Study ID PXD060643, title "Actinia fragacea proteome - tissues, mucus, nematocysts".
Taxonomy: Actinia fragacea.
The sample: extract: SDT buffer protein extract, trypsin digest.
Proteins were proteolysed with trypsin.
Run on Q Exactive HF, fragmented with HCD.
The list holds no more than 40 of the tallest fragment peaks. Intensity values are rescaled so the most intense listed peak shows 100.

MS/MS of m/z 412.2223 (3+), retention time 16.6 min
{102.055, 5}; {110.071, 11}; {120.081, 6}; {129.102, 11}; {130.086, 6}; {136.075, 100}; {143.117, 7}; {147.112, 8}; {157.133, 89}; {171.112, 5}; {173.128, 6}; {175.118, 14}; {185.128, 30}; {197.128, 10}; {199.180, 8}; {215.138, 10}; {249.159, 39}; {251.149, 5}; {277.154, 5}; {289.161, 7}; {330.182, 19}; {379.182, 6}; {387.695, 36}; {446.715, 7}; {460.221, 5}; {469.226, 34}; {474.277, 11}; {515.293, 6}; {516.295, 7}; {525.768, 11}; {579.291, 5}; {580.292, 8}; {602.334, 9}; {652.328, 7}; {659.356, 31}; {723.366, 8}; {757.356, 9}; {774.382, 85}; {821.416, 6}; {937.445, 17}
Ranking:
  ALLYDGQK(+57.02)NR: 90%
Modifications: carbamidomethylation on K8
Elemental formula: C53H87N17O17
Monoisotopic mass: 1233.6466 Da
Protein match: DELTA-actitoxin-Afr1c (A0A515MEN7)
Measured neutral mass: 1233.645 Da
Stretches of unproven order: A1-L2
Fragment assignments: y1 = 175.118; y2 = 289.161; y3 = 474.277; y4 = 602.334; y5 = 659.356; y5²⁺ = 330.182; y6 = 774.382; y6²⁺ = 387.695; y7 = 937.445; y7²⁺ = 469.226; y8²⁺ = 525.768; b2 = 185.128; y6-NH3 = 757.356; y6-NH3²⁺ = 379.182; y7-H2O²⁺ = 460.221; a2 = 157.133; int. LY-CO = 249.159; int. LY = 277.154; immonium Y = 136.075